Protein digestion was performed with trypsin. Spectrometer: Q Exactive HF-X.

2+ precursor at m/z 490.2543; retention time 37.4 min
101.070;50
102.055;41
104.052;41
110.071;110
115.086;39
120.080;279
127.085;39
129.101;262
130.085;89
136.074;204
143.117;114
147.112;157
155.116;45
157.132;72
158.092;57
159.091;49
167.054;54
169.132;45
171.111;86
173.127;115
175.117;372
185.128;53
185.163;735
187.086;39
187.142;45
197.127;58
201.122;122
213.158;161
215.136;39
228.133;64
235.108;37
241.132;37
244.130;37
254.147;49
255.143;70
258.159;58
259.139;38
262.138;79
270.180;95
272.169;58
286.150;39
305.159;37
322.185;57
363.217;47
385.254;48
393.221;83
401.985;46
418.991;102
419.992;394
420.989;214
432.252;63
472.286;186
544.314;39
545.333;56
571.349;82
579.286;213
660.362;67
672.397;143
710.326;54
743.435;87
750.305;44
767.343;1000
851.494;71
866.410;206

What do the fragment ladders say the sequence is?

Neutral precursor mass: 978.494 Da, from m/z 490.2543 at charge 2+.

y ladder as read from the C-terminus, with water plus a proton (19.018) as the base:
y1 175.117: +156.099 = R
y2 322.185: +147.068 = F
y3 393.221: +71.036 = A
y? 579.286: +186.065 = possibly W, or A + D, or E + G
y? 710.326: +131.040 = M
y? 767.343: +57.017 = G
y? 866.410: +99.067 = V
What remains between the final y ion and the whole peptide (MH+)? 113.09 = L/I

Start at 1.007 (a proton) and follow the b series from the N-terminus:
b2 213.158: +212.151 = possibly L/I + V
b3 270.180: +57.022 = G

Result: LVGM(186.065 Da)AFR, incomplete where a mass is shown. Read L as L or I.

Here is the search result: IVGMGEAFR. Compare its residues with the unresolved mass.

GE accounts for the 186.065 gap (calc. 186.064).
Whole peptide: calculated 978.496 Da, measured 978.494.

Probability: 0.99
Assignments: 767.343 [y7] | 185.163 [a2] | 175.117 [y1] | 120.080 [imm. F] | 579.286 [y5] | 866.410 [y8] | 213.158 [b2] | 270.180 [b3] | 393.221 [y3] | 158.092 [y1-NH3] | 322.185 [y2] | 710.326 [y6] | 104.052 [imm. M] | 102.055 [imm. E] | 305.159 [y2-NH3]